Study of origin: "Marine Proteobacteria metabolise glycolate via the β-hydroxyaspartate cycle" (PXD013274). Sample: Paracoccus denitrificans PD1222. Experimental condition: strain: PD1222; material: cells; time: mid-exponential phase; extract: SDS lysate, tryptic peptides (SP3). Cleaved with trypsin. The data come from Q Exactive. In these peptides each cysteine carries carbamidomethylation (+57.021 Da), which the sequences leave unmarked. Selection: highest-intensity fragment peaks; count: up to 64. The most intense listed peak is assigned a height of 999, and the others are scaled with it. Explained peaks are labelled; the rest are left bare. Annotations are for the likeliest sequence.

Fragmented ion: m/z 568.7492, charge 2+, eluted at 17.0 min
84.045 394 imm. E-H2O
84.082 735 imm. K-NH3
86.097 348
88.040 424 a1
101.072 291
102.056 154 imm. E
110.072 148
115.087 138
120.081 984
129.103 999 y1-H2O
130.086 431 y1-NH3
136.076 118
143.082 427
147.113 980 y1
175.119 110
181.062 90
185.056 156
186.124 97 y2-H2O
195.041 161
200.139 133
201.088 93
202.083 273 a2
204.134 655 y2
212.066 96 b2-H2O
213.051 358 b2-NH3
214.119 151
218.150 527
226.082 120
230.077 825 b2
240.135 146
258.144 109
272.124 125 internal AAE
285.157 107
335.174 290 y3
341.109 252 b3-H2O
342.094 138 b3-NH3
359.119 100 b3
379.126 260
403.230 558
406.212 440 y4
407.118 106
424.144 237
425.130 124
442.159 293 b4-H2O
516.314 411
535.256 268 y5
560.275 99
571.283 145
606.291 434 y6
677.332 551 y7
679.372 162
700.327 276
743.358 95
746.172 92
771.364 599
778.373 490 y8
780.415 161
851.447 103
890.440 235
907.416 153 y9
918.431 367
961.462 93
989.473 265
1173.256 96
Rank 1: DNETAAEAMGK [confident]
Modifications: none
Formula: C44H73N13O20S
Calculated monoisotopic mass: 1135.4816 Da
Precursor error: +2.0 ppm
Backbone bonds with an ion: 9 of 10
From protein: Amino acid/amide ABC transporter membrane protein 2, HAAT family (Pden_3928, A1B900)
Position in protein: 307-317
Organism: Paracoccus denitrificans